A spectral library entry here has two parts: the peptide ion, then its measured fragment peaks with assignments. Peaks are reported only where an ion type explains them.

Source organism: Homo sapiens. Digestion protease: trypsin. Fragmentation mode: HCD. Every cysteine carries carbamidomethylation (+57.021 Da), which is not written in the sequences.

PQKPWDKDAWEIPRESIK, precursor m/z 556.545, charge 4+
101.071  13 = Q immonium
102.055  14 = E immonium
129.102  100 = y1-H2O
130.086  47 = y1-NH3
147.112  44 = y1
159.091  47 = W immonium
198.124  16 = a2
226.118  61 = b2
354.212  13 = b3
365.215  12 = y6(2+)
421.756  21 = y7(2+)
440.736  13 = b7(2+)
614.846  25 = y10(2+)
623.986  26 = y15(3+)
624.325  46 = y15(3+) isotope
632.379  17 = y5
655.327  18 = b16(3+)
666.682  26 = y16(3+)
667.016  43 = y16(3+) isotope
672.350  28 = y11(2+)
691.334  16 = b11(2+)
729.431  51 = y6
736.400  17 = y12(2+)
752.372  13 = b6
793.913  14 = y13(2+)
842.509  15 = y7
935.475  31 = y15(2+)
971.553  15 = y8
Confidence in the match: 99%

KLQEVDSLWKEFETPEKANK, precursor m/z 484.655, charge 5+
102.055  38 = E immonium
120.081  100 = F immonium
129.102  79 = y1-H2O
130.086  12 = y1-NH3
147.113  12 = y1
159.091  51 = W immonium
173.128  64 = SL-CO internal
175.071  19 = DS-CO internal
183.113  15 = SL-H2O internal
201.123  19 = SL internal
203.066  16 = DS internal
242.184  28 = b2
258.108  20 = QE internal
261.157  10 = y2
315.180  13 = WK internal
332.193  13 = y3
343.694  66 = y6(2+)
352.233  12 = b3-H2O
370.244  27 = b3
394.220  34 = y7(2+)
460.287  17 = y4
481.277  19 = b4-H2O
482.259  13 = b4-NH3
499.287  86 = b4
502.922  19 = y12(3+)
503.256  33 = y12(3+) isotope
540.614  14 = y13(3+)
569.628  12 = y14(3+)
569.964  19 = y14(3+) isotope
607.968  34 = y15(3+)
660.837  19 = y11(2+)
661.344  20 = y11(2+) isotope
686.383  80 = y6
753.880  22 = y12(2+)
754.383  27 = y12(2+) isotope
787.424  21 = y7
916.465  10 = y8
Confidence in the match: 99%

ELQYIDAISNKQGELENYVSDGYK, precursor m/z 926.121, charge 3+
129.103  17 = y1-H2O
130.087  7 = y1-NH3
136.077  21 = Y immonium
147.114  11 = y1
215.140  30 = a2
225.124  31 = b2-H2O
229.120  6 = ID internal
242.152  11 = LQ internal
243.135  8 = b2
292.130  5 = QY internal
300.157  8 = IDA internal
330.179  5 = SNK internal
353.184  100 = b3-H2O
367.200  35 = y3
371.195  17 = b3
392.187  6 = YID internal
405.215  5 = LQY internal
458.239  5 = SNKQ internal
482.229  7 = y4
516.249  28 = b4-H2O
534.260  8 = b4
569.260  36 = y5
629.331  10 = b5-H2O
668.331  20 = y6
815.398  6 = y14(2+)
831.393  14 = y7
907.427  3 = y16-NH3(2+)
915.936  8 = y16(2+)
916.431  10 = y16(2+) isotope
945.441  21 = y8
1007.999  11 = y18(2+)
1056.500  3 = y19-H2O(2+)
1056.993  6 = y19-NH3(2+)
1065.511  9 = y19(2+)
1066.012  13 = y19(2+) isotope
1074.483  16 = y9
1122.050  7 = y20(2+)
1122.550  10 = y20(2+) isotope
1187.574  11 = y10
1195.075  3 = y21-NH3(2+)
1203.585  6 = y21(2+)
1373.629  20 = y12
1501.687  6 = y13
Confidence in the match: 99%